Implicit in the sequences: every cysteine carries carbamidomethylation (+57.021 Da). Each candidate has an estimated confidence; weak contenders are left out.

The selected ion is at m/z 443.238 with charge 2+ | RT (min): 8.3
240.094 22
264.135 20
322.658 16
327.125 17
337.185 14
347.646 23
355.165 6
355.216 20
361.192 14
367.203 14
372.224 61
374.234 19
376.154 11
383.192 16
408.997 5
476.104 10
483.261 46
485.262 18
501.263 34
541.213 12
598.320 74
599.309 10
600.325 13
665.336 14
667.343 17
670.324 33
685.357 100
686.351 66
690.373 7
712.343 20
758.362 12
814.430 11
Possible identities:
#1 TVSPEPQK (prob. 99%)
Chemical formula: C38H64N10O14 | Monoisotopic mass: 884.4603 Da | Explained intensity: 45% | Bonds covered: 4 of 7 | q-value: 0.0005 | Protein: Succinate dehydrogenase iron-sulfur subunit (sdhB, Q57AZ5) | Location: 145-152 | Organism: Brucella abortus | Neutral mass: 884.461 Da | Residues whose order the peaks leave open: T1-V2, P6-K8
Annotation:
240.094 22 ?
264.135 20 ?
322.658 16 ?
327.125 17 ?
337.185 14 ?
347.646 23 ?
355.165 6 ?
355.216 20 ?
361.192 14 ?
367.203 14 b4-H2O
372.224 61 y3
374.234 19 ?
376.154 11 ?
383.192 16 ?
408.997 5 ?
476.104 10 ?
483.261 46 y4-H2O
485.262 18 ?
501.263 34 y4
541.213 12 ?
598.320 74 y5
599.309 10 ?
600.325 13 ?
665.336 14 ?
667.343 17 y6-H2O
670.324 33 ?
685.357 100 y6
686.351 66 ?
690.373 7 ?
712.343 20 ?
758.362 12 ?
814.430 11 ?

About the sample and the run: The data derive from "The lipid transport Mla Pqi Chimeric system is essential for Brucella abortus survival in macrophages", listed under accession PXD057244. Organism(s): Brucella abortus. The study characterises Mpc, a lipid transport complex with homology to the Mla and Pqi systems, in Brucella abortus, looking at its roles in envelope stress tolerance, macrophage survival and outer membrane vesicle lipid composition. This proteomics dataset is a Strep-tag pull-down of MpcA from a strain carrying chromosomal MpcA-StrepTag, used to identify its interaction partners. Recorded for this sample: material: cell lysate; extract: Strep-tag affinity pull-down of MpcA (MagStrep XT beads). Peptides were produced with trypsin as the protease. Run on timsTOF Pro.